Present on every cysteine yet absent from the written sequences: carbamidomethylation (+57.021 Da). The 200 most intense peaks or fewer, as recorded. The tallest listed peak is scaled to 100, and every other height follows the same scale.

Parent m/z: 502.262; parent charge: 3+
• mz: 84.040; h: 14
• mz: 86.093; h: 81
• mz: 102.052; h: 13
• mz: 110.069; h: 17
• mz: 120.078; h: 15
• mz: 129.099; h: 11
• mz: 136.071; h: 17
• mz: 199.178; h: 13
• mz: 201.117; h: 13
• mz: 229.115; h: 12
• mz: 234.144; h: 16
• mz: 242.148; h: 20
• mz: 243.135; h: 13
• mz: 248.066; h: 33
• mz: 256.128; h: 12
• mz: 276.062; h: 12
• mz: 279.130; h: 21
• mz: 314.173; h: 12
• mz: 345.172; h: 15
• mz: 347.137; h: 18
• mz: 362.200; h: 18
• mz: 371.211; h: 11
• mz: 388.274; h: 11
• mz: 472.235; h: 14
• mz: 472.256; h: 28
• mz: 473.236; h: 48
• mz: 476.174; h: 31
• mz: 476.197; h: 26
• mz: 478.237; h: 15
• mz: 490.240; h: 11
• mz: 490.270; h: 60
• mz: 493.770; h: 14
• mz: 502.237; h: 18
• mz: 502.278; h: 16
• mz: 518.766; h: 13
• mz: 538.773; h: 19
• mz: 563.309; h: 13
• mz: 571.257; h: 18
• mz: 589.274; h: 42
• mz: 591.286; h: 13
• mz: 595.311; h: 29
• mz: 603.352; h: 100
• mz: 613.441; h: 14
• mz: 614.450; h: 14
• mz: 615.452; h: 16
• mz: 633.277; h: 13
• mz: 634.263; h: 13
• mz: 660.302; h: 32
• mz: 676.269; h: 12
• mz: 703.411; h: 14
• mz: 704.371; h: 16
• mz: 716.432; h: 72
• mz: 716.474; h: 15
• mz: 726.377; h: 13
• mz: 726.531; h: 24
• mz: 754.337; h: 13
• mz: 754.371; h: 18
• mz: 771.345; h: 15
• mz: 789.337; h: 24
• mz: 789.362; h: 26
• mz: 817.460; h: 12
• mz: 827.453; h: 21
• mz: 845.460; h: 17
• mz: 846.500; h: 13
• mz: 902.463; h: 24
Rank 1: SCVEIAELLQQSK
Confidence: 0.99
Monoisotopic mass: 1503.7603 Da | Matched intensity: 52% | Source protein: Proteasome activator complex subunit 4 (PSME4, Q14997) | Organism: Homo sapiens | Measured neutral mass: 1503.764 Da
Peak identities: 86.093 immonium L/I, 234.144 y2, 242.148 internal LQ, 243.135 internal EI, 248.066 b2, 345.172 y3-17, 347.137 b3, 362.200 y3, 472.256 y4-18, 473.236 y4-17, 476.174 b4, 490.270 y4, 571.257 b5-18, 589.274 b5, 603.352 y5, 660.302 b6, 716.432 y6, 771.345 b7-18, 789.337 b7, 827.453 y7-18, 845.460 y7

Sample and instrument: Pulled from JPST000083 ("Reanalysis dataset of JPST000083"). This sample is of Homo sapiens origin. Sample conditions: strain: 414C2 induced pluripotent stem cell line; material: cells. For digestion, trypsin was used. Acquisition instrument: TripleTOF 5600.